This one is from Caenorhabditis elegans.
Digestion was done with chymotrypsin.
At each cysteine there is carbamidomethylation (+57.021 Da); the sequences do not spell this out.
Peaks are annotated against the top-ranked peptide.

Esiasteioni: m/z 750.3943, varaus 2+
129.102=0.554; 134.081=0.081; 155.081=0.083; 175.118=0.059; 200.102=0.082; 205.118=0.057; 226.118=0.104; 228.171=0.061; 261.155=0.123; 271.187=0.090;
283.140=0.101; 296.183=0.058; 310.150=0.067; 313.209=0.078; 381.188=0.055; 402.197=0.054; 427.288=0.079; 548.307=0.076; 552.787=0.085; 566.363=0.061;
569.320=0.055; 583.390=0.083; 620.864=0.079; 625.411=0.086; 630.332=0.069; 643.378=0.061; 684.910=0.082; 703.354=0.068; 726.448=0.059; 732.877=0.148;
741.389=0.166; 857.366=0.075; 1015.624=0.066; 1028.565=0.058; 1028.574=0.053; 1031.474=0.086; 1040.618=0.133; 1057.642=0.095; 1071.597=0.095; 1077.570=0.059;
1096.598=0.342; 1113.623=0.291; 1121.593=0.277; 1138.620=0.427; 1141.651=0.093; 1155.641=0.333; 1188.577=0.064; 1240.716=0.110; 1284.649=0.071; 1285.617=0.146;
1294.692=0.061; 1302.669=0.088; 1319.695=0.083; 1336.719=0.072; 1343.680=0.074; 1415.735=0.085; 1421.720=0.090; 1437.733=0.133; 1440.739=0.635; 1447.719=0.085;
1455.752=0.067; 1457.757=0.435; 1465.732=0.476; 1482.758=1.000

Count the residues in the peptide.
Its length is 11 residues.

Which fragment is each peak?
1031.474 = y8; 1343.680 = y10; 313.209 = b2; 625.411 = b4; 1040.618 = b8; 1155.641 = b9; 857.366 = y7-H2O; 296.183 = b2-NH3; 1138.620 = b9-NH3; 569.320 = b9-H2O++; 741.389 = p-H2O++

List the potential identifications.
RRRREGKTDYY
Chance of being right: 98%

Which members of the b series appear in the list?
b2, b4, b8 and b9.